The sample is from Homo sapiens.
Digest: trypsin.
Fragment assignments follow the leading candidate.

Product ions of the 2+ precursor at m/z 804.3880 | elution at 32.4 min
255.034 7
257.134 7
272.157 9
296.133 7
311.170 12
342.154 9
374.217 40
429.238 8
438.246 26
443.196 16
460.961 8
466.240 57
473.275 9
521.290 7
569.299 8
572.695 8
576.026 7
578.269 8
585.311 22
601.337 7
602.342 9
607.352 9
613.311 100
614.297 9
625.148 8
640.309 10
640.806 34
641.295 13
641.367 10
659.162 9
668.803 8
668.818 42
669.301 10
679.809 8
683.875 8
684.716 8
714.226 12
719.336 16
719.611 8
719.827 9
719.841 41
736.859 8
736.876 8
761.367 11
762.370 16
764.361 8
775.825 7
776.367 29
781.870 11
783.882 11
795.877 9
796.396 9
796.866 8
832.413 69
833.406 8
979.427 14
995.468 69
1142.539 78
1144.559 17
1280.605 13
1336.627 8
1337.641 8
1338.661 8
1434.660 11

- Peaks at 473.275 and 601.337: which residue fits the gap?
  Observed difference: 128.062. Matching residue: glutamine (Q). Residue mass: 128.059.

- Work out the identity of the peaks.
  b5 (613.31), y9 (1142.54), y7 (832.41), y8 (995.47), b4 (466.24), y11 2+ (668.82), y3 (374.22), b6 (776.37), a4 (438.25), a5 (585.31), y12 2+ (719.34), b3-H2O (311.17), y6 (761.37), y10 2+ (640.31), b2 (272.16), y4 (473.28), p-NH3 2+ (795.88), internal GHF (342.15), y11 13C (1337.64), y11 (1336.63), internal TGH (296.13), y5 (601.34)

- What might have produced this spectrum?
  (+57.02)-ITGHFYAC(+57.02)QVAQR
Confidence: 0.85

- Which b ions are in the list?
  b2, b4, b5 and b6.

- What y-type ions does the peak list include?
  y3, y4, y5, y6, y7, y8, y9, y10, y11 and y12.